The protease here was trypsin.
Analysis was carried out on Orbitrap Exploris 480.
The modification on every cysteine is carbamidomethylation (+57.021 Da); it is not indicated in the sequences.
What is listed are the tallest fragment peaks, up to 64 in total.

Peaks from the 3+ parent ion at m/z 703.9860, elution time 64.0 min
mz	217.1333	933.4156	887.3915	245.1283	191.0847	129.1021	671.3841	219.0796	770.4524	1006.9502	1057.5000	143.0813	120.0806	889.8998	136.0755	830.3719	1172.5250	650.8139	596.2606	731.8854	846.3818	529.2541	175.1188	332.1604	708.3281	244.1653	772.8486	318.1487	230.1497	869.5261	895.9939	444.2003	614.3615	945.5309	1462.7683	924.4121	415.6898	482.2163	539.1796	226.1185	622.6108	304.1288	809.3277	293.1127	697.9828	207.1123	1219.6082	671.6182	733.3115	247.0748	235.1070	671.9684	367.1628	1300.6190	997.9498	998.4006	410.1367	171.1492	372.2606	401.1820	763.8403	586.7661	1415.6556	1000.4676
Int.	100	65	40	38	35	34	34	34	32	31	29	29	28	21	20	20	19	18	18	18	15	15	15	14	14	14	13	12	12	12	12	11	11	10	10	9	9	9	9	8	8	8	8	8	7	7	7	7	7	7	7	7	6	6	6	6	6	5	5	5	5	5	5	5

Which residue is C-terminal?
R = arginine.

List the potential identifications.
PFSSFEDKDGLGPHNFCR, probability 0.99

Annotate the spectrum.
* 120.0806 = imm. F
* 175.1188 = y1
* 207.1123 = int(FS-CO)
* 217.1333 = a2
* 235.1070 = int(FS)
* 245.1283 = b2
* 332.1604 = b3
* 367.1628 = y5++
* 401.1820 = b4-H2O
* 415.6898 = y6++
* 444.2003 = y7++
* 482.2163 = y3
* 529.2541 = y9++
* 586.7661 = y10++
* 596.2606 = y4
* 622.6108 = y16+++
* 650.8139 = y11++
* 697.9828 = parent-H2O+++
* 708.3281 = y12++
* 763.8403 = y13-H2O++
* 772.8486 = y13++
* 830.3719 = y6
* 846.3818 = y14++
* 887.3915 = y7
* 889.8998 = y15++
* 924.4121 = y16-H2O++
* 933.4156 = y16++
* 997.9498 = y17-H2O++
* 1006.9502 = y17++
* 1057.5000 = y9
* 1172.5250 = y10
* 1300.6190 = y11
* 1415.6556 = y12